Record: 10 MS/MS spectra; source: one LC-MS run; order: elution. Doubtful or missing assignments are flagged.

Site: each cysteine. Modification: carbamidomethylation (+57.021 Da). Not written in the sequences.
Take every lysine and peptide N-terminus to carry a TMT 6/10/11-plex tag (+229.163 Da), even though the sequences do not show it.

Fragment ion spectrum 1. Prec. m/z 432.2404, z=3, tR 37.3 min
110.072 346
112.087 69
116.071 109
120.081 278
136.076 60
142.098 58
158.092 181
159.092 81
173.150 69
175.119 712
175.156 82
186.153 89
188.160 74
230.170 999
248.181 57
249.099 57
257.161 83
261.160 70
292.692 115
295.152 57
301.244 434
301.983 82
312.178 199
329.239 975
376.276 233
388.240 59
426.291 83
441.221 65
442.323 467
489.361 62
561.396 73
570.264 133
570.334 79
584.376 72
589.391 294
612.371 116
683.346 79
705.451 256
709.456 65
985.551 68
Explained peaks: y1 +R 175.119; y2 +H 312.178; y3 +E 441.221; y4 +E 570.264; y5 +L 683.346; b1 +V 329.239; b2 +P 426.291; b3 +W 612.371; y1-NH3 158.092; y2-NH3 295.152; a1 301.244; a3 584.376; immonium H 110.072; immonium R-NH3 112.087; immonium W 159.092; intact tag 230.170
Candidate sequences: {"VPWLEEHR": 0.99}
Elemental formula: C57[13C]4H92N15[15N]O15
Bonds covered: 7 of 7

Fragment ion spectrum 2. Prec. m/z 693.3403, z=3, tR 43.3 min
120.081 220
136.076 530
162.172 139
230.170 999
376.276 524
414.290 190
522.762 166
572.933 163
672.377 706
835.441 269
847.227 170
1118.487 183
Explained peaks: y1 +K 376.276; b2 +AL 414.290; b4 +EE 672.377; b5 +Y 835.441; immonium F 120.081; immonium Y 136.076; intact tag 230.170
Candidate sequences: {"ALEEYQTEFDSCK": 0.90}
Elemental formula: C85[13C]8H142N18[15N]2O31S
Bonds covered: 4 of 12

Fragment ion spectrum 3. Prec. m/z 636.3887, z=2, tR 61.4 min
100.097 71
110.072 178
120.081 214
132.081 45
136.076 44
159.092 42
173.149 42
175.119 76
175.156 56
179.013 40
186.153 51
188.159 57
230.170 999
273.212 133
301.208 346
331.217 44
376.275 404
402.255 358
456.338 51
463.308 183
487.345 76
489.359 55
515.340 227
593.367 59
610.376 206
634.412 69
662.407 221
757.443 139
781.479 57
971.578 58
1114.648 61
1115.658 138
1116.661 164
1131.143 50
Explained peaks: y1 +K 376.275; y2 +S 463.308; y3 +F 610.376; y4 +F 757.443; y6 +TL 971.578; b1 +A 301.208; b2 +T 402.255; b3 +L 515.340; b4 +F 662.407; a1 273.212; a3 487.345; a4 634.412; immonium F 120.081; intact tag 230.170
Candidate sequences: {"ATLFFSK": 0.99}
Elemental formula: C56[13C]8H100N10[15N]2O14
Bonds covered: 6 of 6

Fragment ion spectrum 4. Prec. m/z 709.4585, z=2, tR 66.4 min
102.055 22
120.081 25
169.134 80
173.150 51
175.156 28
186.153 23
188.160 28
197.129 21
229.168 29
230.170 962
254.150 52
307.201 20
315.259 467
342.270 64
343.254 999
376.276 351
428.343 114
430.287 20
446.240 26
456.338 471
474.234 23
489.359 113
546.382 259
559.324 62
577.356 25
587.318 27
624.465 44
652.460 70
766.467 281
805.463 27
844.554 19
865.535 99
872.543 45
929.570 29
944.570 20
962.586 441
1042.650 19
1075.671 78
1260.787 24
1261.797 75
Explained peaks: y1 +K 376.276; y2 +I 489.359; y3 +G 546.382; y5 +GY 766.467; y6 +V 865.535; y7 +P 962.586; y8 +L 1075.671; b1 +L 343.254; b2 +L 456.338; b4 +PV 652.460; b6 +GY 872.543; b7 +G 929.570; b8 +I 1042.650; a1 315.259; a2 428.343; a4 624.465; a6 844.554; internal PV-CO 169.134; internal PV 197.129; internal PVG 254.150; internal PVGYG 474.234; internal PVGYGI 587.318; intact tag 230.170
Candidate sequences: {"LLPVGYGIK": 0.99}
Elemental formula: C63[13C]8H118N12[15N]2O15
Bonds covered: 7 of 8

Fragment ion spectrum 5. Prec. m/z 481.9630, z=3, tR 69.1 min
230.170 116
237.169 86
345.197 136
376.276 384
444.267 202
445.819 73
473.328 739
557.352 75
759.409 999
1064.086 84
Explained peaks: y1 +K 376.276; y2 +P 473.328; y2^2+ 237.169; b1 +D 345.197; b2 +V 444.267; b3 +L 557.352; b5 +SD 759.409; intact tag 230.170
Candidate sequences: {"DVLSDLVPK": 0.99}
Elemental formula: C60[13C]8H116N12[15N]2O19
Bonds covered: 6 of 8

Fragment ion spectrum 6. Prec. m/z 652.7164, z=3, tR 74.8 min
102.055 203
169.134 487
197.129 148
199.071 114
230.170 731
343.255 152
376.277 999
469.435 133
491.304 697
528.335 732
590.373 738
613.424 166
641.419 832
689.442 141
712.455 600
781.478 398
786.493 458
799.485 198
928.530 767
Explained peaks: y1 +K 376.277; y2 +D 491.304; y3 +V 590.373; y4 +V 689.442; y5 +P 786.493; b1 +I 343.255; b4 +AGG 528.335; b5 +L 641.419; b6 +A 712.455; b7 +S 799.485; b8 +E 928.530; b7-H2O 781.478; a5 613.424; internal PV-CO 169.134; internal PV 197.129; immonium E 102.055; intact tag 230.170
Candidate sequences: {"IAGGLASELEPVVDK": 0.99}
Elemental formula: C82[13C]8H152N18[15N]2O27
Bonds covered: 11 of 14

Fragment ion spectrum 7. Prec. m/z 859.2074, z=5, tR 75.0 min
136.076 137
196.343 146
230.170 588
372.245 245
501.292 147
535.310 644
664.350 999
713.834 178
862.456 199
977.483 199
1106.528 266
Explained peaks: b2 +AA 372.245; b3 +Y 535.310; b4 +E 664.350; b6 +PT 862.456; b7 +D 977.483; b8 +E 1106.528; immonium Y 136.076; intact tag 230.170
Candidate sequences: {"AAYEPTDEECEWKQDEEEELTEEMKEK": 0.60}

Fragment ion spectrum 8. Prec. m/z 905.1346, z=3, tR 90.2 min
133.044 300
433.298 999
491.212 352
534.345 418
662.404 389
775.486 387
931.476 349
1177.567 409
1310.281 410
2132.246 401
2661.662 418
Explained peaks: y2 +GK 433.298; y3 +T 534.345; y4 +Q 662.404; y5 +L 775.486; b7 1177.567; internal PTYE 491.212; immonium C(cam) 133.044
Candidate sequences: {"WSQCLCISPTYELALQTGK": 0.90}
Elemental formula: C115[13C]8H195N27[15N]2O35S2
Bonds covered: 5 of 18

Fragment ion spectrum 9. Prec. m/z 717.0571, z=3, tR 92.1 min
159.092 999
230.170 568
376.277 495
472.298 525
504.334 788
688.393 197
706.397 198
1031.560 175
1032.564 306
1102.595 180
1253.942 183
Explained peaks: y1 +K 376.277; y2 +Q 504.334; b2 +IE 472.298; b4 +FS 706.397; b7 +PLD 1031.560; b8 +A 1102.595; b4-H2O 688.393; immonium W 159.092; intact tag 230.170
Candidate sequences: {"IEFSPLDAWNSGVQK": 0.90}
Elemental formula: C93[13C]8H155N21[15N]2O28
Bonds covered: 6 of 14

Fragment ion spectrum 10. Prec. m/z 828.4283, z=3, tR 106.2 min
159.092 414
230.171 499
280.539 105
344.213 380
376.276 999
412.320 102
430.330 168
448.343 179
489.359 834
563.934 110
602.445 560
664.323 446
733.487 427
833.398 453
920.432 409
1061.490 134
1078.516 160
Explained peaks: y1 +K 376.276; y2 +I 489.359; y3 +L 602.445; y4 +M 733.487; b1 +N 344.213; b5 833.398; b6 +S 920.432; immonium W 159.092; intact tag 230.171
Candidate sequences: {"NPNYDSWTIDSDIMLIK": 0.90}
Elemental formula: C106[13C]8H177N23[15N]2O34S
Bonds covered: 7 of 16

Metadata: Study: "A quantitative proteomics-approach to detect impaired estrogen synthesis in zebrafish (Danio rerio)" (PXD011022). Organism of origin: Danio rerio. Sample details: material: testis; time: 21 days exposure. Proteolysis: trypsin. Spectra were acquired on Q Exactive.